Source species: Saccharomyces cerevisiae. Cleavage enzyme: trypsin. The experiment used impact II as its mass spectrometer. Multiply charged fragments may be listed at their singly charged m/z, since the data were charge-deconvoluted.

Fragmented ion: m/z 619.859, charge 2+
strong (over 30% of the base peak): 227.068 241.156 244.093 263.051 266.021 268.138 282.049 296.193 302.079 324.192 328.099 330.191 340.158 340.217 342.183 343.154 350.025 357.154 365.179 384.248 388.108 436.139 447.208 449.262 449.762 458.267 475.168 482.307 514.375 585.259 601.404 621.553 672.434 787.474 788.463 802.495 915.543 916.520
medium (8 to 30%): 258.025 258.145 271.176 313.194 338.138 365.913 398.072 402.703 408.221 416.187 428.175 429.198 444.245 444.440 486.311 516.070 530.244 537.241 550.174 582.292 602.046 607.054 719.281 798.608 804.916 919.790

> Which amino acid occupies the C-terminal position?
Arginine, i.e. R.

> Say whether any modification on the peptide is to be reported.
Yes. Modification list: cyclisation to pyroglutamate on the N-terminus.

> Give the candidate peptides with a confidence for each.
  [-17.0265]-QLVQDASLLLR (prob. 0.99)

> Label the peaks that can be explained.
271.176,y2-NH3
296.193,a3
324.192,b3
449.262,y8-H2O++
449.762,y8-NH3++
458.267,y8++
514.375,y4
601.404,y5
672.434,y6
787.474,y7
915.543,y8

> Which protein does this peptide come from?
Large ribosomal subunit protein bL19m (IMG1, P25626), residues 101 to 111.

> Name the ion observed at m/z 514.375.
The peak at m/z 514.375 is the ion y4, which here means the last 4 residues (LLLR), charge 1+.

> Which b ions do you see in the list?
b3.